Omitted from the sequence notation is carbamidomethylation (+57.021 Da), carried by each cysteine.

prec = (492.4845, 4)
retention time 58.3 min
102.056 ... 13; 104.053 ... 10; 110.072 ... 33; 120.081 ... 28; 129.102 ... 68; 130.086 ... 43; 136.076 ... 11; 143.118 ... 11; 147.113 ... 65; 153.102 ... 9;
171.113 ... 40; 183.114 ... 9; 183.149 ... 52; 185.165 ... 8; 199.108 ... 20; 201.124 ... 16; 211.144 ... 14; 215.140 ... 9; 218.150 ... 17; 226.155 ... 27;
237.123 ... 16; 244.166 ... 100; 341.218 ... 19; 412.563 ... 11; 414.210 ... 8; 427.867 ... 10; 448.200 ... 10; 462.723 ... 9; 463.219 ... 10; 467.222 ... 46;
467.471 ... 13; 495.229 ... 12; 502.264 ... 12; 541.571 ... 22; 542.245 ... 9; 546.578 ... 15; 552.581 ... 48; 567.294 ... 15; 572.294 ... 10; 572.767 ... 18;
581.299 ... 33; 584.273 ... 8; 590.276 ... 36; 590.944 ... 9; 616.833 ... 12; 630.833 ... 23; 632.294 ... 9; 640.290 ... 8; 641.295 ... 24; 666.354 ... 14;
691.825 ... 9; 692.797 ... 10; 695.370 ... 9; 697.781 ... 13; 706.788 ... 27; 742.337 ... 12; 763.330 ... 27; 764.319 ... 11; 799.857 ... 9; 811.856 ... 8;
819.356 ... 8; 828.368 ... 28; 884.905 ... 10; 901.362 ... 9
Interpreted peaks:
| m/z | ion |
|---|---|
| 147.11 | y1 |
| 244.17 | y2 |
| 572.77 | y9(2+) |
| 641.30 | y10(2+) |
| 427.87 | y10(3+) |
| 691.83 | y11(2+) |
| 742.34 | y12(2+) |
| 495.23 | y12(3+) |
| 799.86 | y13(2+) |
| 828.37 | y14(2+) |
| 552.58 | y14(3+) |
| 884.91 | y15(2+) |
| 590.28 | y15(3+) |
| 467.22 | y16(4+) |
| 199.11 | b2 |
| 462.72 | b9(2+) |
| 129.10 | y1-H2O |
| 130.09 | y1-NH3 |
| 226.16 | y2-H2O |
| 632.29 | y10-H2O(2+) |
| 819.36 | y14-H2O(2+) |
| 171.11 | a2 |
| 183.15 | PL-CO internal |
| 211.14 | PL internal |
| 640.29 | PRCPE internal |
| 102.06 | imm E |
| 110.07 | imm H |
| 467.47 | y16(4+) iso1 |
Possible peptides:
#1 TPLGDTTHTCPRCPEPK | 98%
Modifications: only the fixed ones; Chemical formula: C81H131N25O28S2; Calculated mass: 1965.9037 Da; Cleavages seen: 11 of 16; Taxon: Homo sapiens; Neutral mass: 1965.909 Da; Residues the ladder does not order: C10-E15

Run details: Organism of origin: Homo sapiens. Sample conditions: material: colorectal tissue, microdissected cells (FFPE); clinical group: adenoma. The digestion used trypsin. Fragmentation method: HCD.